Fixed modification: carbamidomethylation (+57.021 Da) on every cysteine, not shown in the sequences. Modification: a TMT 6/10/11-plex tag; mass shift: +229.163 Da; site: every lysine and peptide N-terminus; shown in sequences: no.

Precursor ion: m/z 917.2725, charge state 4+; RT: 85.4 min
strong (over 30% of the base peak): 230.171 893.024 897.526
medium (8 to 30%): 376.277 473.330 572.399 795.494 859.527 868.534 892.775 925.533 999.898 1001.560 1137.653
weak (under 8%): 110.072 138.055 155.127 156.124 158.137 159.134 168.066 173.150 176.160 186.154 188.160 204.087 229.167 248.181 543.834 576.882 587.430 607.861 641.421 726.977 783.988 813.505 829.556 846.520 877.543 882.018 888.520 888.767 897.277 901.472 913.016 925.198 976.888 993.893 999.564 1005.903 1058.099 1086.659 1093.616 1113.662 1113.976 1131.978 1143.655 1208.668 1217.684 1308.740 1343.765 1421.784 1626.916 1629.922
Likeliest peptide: KLEQEQEGEKDIATEKPGS[Phospho]PVK
Match confidence: 98%
Mods: phosphorylation on S19
Formula: C144[13C]20H275N33[15N]5O52P
Calculated mass: 3665.0303 Da
Mass error: +8.3 ppm
Cleavages seen: 12 of 21
Protein: Beta-adducin (Add2, Q9QYB8)
Residues: 576-597
Order taken from the database: L2-E3, Q4-E5, G8-D11, T14-E15, P17-S19, P20-V21
Fragment annotation: whole tag at 230.171, y3 at 572.399, b16^3 isotope at 925.533, y1 at 376.277, prec-H3PO4^4 at 892.775, b11^2 at 1001.560, y6-H3PO4 at 795.494, b16^3 at 925.198, y4-H3PO4 at 641.421, b1 at 587.430, b5 at 1086.659, b12^2 at 1058.099, y11-H3PO4^2 at 783.988, b15^2 at 1208.668, b13^2 at 1093.616, y7-H3PO4^2 at 576.882, b3 at 829.556, b7 at 1343.765, b5^2 at 543.834, b6^2 at 607.861, prec-NH3^4 at 913.016

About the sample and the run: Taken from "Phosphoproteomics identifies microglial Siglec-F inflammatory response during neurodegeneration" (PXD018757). Derived from Mus musculus. Sample details: method: TMT labelled, phosphopeptide enrichment, LC-MS/MS. Peptides were generated by digestion with trypsin. Fragmentation used: HCD.